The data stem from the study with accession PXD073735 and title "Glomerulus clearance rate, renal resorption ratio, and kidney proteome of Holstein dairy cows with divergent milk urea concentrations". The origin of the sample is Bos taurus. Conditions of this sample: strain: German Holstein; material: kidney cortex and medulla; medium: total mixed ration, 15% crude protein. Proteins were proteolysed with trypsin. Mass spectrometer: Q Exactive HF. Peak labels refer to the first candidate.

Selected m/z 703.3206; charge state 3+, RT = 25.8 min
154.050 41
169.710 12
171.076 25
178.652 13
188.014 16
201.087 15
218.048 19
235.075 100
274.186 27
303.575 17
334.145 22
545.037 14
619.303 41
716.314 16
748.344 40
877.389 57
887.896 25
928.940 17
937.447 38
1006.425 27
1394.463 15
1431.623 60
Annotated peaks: y2 at 274.186; y5 at 619.303; y6 at 748.344; y7 at 877.389; y8 at 1006.425; y12 at 1431.623; y12^2 at 716.314; y15^2 at 887.896; y16^2 at 937.447; b2 at 235.075; b3 at 334.145; y16-NH3^2 at 928.940; b2-CH4SO at 171.076; AE internal at 201.087
Peptide call: SM[+15.9949]VNTKPEQAEEESEEVR (confidence 0.90)
Modified residues: oxidation on M2 | Formula: C84H138N24O37S | Calculated mass: 2106.9375 Da | Mass error: +1.2 ppm | Matched intensity: 78% | Cleavages seen: 8 of 17 | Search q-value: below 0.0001 | Source protein: Hsp90 co-chaperone Cdc37 (CDC37, Q5EAC6) | Position in protein: 129-146 | Order not shown by the fragments: S1-M2, N4-K6, P7-A10, S14-E16, V17-R18